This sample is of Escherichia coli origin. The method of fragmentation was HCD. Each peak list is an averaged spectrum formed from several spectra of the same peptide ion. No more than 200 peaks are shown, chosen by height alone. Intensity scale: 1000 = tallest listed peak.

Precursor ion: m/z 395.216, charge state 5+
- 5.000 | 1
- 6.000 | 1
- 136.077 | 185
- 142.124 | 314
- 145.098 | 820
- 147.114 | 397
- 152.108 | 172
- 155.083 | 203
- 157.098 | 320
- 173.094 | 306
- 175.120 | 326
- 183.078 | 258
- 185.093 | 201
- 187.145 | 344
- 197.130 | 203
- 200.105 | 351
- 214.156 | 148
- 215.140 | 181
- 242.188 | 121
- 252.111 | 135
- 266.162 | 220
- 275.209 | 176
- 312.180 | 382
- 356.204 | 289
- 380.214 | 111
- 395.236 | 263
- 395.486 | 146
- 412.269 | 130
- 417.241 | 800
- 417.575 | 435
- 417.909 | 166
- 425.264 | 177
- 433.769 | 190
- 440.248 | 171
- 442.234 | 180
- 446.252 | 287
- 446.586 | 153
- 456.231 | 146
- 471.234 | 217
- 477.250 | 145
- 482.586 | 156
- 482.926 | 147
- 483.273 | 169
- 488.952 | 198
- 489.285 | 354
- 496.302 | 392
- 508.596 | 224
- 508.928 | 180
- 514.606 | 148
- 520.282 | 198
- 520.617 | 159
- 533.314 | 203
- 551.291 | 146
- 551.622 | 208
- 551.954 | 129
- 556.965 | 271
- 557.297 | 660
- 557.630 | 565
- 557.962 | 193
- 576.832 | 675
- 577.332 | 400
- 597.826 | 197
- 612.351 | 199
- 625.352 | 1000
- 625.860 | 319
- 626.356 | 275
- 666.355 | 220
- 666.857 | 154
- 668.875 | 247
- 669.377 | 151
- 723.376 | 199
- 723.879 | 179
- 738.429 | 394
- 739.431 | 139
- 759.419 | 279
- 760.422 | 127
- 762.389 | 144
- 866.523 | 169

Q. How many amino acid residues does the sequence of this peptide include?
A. Length: 17 residues.

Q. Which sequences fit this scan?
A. LTAQINHLQGHFAEHKK, 0.99

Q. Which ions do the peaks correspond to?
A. 147.114 y1, 187.145 a2, 759.419 y6, 666.355 y11^2, 197.130 b2-H2O, 612.351 y5, 723.376 y12^2, 520.282 y13^3, 597.826 y10^2, 215.140 b2, 723.879 y12^2 isotope, 275.209 y2, 520.617 y13^3 isotope, 482.586 y12^3, 666.857 y11^2 isotope, 482.926 y12^3 isotope, 477.250 y8^2, 412.269 y3, 760.422 y6 isotope, 380.214 y6^2